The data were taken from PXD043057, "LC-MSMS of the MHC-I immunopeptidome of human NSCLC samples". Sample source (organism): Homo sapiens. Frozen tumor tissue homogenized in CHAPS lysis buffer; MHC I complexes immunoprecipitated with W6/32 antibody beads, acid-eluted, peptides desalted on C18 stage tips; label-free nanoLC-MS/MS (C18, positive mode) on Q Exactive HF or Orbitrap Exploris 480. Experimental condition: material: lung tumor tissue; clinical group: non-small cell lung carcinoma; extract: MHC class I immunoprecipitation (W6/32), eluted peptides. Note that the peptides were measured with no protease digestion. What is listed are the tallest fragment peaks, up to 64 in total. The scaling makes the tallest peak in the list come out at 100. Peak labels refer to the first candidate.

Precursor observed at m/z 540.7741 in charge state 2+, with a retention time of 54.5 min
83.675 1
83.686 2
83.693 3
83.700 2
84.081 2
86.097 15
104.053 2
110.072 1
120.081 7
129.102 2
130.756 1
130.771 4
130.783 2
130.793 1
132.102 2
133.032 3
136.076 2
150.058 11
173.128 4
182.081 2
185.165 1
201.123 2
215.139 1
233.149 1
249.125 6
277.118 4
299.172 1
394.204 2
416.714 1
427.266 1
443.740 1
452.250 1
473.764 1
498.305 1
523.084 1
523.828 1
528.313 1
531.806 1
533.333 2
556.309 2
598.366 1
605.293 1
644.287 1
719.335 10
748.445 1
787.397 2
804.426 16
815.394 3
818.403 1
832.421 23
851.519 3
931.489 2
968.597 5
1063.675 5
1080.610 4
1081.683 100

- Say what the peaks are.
  y1 at 150.058, y2 at 249.125, y7 at 804.426, b2 at 277.118, b5 at 605.293, b6 at 719.335, b7 at 832.421, b7²⁺ at 416.714, b8 at 931.489, y7-NH3 at 787.397, y7-NH3²⁺ at 394.204, b7-NH3 at 815.394, internal ANI at 299.172, internal KANI at 427.266, Imm-K-NH3 at 84.081, Imm-L/I at 86.097, Imm-M at 104.053, Imm-F at 120.081

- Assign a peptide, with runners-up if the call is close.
  1) FEEKANIVM [0.99]

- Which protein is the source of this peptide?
  Myosin light chain kinase, smooth muscle (MYLK, Q15746), residues 1528 to 1536.

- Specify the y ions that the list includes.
  y1, y2 and y7.

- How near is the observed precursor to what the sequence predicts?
  With a calculated m/z of 540.7733, the error comes to +1.4 ppm.

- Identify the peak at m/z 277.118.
  The peak at m/z 277.118 is the ion b2, which here means the first 2 residues (FE), charge 1+.